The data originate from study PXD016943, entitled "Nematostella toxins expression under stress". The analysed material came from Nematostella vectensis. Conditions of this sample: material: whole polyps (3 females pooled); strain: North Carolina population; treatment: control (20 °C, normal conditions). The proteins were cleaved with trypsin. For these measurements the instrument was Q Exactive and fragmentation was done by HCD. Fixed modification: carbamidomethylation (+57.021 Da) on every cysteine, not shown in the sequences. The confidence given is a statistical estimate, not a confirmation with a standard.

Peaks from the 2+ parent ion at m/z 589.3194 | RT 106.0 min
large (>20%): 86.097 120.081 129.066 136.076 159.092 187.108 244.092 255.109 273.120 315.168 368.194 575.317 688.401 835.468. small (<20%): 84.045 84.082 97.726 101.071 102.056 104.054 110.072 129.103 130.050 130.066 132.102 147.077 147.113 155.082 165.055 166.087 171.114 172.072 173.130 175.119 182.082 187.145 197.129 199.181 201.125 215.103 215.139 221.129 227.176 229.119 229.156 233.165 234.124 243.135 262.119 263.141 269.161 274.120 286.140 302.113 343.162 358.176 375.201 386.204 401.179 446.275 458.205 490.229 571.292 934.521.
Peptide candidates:
1. GADVFLESLAR	0.99
Modifications: none; Calculated mass: 1176.6139 Da; Mass error: +8.8 ppm; Matched intensity: 53%; Protein match: Glycogen [starch] synthase (NEMVEDRAFT_v1g164483, A7RZD4); Location: 328-338; Taxon: Nematostella vectensis; Measured neutral mass: 1176.624 Da
Annotation:
- 84.045: immonium E-H2O
- 86.097: immonium L/I
- 101.071: a2
- 102.056: immonium E
- 120.081: immonium F
- 129.066: b2
- 173.130: int SL-CO
- 175.119: y1
- 187.108: int DV-CO
- 201.125: int SL
- 215.103: int DV
- 215.139: int LE-CO
- 243.135: int LE
- 244.092: b3
- 286.140: int ADV
- 315.168: a4
- 343.162: b4
- 446.275: y4
- 490.229: b5
- 575.317: y5
- 688.401: y6
- 835.468: y7